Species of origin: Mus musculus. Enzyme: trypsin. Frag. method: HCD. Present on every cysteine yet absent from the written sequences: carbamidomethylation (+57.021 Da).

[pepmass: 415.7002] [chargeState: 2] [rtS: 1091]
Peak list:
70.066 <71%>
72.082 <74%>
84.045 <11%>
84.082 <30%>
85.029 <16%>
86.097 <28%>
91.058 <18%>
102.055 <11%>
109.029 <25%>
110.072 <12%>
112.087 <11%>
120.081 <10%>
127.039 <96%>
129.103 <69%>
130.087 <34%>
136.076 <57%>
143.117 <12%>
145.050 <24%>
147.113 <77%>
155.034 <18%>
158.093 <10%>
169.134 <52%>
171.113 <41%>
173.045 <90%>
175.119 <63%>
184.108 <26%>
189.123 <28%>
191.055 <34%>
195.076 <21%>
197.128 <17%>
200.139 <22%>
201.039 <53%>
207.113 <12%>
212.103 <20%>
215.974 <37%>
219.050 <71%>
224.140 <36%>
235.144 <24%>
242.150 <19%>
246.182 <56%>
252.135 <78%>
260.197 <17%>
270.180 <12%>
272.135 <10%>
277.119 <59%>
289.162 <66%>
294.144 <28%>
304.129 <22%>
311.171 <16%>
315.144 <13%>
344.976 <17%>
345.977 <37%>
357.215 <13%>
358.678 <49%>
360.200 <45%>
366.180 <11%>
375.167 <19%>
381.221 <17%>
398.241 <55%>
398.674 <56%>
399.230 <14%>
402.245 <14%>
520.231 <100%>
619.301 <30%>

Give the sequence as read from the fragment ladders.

The precursor has m/z 415.7002 and charge 2+, which gives a neutral mass of 829.386 Da.

y ions in order from the C-terminus, measured from water plus a proton (19.018):
y1 175.119: +156.101 = R
y2 289.162: +114.043 = N
y3 360.200: +71.038 = A
y4 520.231: +160.031 = C(+57.02)
y5 619.301: +99.070 = V
Last y ion to whole peptide (MH+): 211.09 = tentatively N + P, order unknown

b ladder, starting at 1.007 for a proton, read from the N-terminus:
b2 212.103: +211.096 = tentatively N + P, order unknown
b3 311.171: +99.068 = V

From these steps alone: [gap 211.096]VCANR.

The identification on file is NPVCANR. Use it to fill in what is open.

- NP: calculated 211.096, observed 211.096
The whole peptide comes to 829.386 Da, against 829.386 measured.

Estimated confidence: near certain, 99%
Explained peaks: 520.231 = y4, 72.082 = immonium V, 70.066 = immonium P, 289.162 = y2, 175.119 = y1, 358.678 = y6++, 360.200 = y3, 619.301 = y5, 294.144 = b3-NH3, 184.108 = a2, 195.076 = b2-NH3, 212.103 = b2, 311.171 = b3, 112.087 = immonium R-NH3, 158.093 = y1-NH3, 272.135 = y2-NH3